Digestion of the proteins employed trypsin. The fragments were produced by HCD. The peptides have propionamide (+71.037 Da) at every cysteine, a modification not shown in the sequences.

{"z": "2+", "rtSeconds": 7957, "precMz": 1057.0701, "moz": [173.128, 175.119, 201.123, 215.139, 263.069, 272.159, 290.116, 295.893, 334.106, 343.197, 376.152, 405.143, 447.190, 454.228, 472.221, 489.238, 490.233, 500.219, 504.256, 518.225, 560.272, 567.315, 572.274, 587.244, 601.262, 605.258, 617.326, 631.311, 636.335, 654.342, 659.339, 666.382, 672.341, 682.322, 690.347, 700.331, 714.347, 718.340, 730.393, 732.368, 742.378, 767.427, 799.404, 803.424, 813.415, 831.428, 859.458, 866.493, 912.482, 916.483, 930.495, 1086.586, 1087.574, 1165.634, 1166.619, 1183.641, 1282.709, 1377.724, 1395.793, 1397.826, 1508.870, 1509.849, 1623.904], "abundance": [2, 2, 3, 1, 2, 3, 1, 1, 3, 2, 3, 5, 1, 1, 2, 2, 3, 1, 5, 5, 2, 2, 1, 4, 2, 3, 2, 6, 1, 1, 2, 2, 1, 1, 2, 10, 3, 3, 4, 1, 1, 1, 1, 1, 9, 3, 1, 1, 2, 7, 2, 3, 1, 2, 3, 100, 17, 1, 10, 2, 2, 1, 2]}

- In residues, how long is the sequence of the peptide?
  Peptide length = 21 residues.

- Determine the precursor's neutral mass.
  With 1.00728 as the proton mass, (m/z − 1.00728) × 2 = 2112.126 Da.

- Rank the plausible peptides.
  TVAAM[+15.9949]DLLVPGIGELIGGSQR - high, 99%

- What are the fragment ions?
  173.128: a2
175.119: y1
201.123: b2
263.069: int. M[+15.9949]D
272.159: b3
290.116: int. AAM[+15.9949]
334.106: int. AM[+15.9949]D
343.197: b4
376.152: int. M[+15.9949]DL
405.143: int. AAM[+15.9949]D
447.190: int. AM[+15.9949]DL
454.228: int. PGIGE
472.221: b5-H2O
489.238: int. M[+15.9949]DLL
490.233: b5
504.256: y5
567.315: int. PGIGEL
587.244: b6-H2O
605.258: b6
654.342: b7-CH4SO
690.347: a7
700.331: b7-H2O
718.340: b7
767.427: b8-CH4SO
813.415: b8-H2O
831.428: b8
859.458: y8
866.493: b9-CH4SO
912.482: b9-H2O
916.483: y9
930.495: b9
1086.586: y11
1165.634: y12-H2O
1166.619: y12-NH3
1183.641: y12
1282.709: y13
1395.793: y14
1508.870: y15
1623.904: y16

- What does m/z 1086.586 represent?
  m/z 1086.586 = y11; the last 11 residues (GIGELIGGSQR), charge 1+.

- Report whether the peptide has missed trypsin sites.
  No missed sites.

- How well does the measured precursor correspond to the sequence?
  The calculated m/z comes out at 1057.0697, for an error of +0.4 ppm.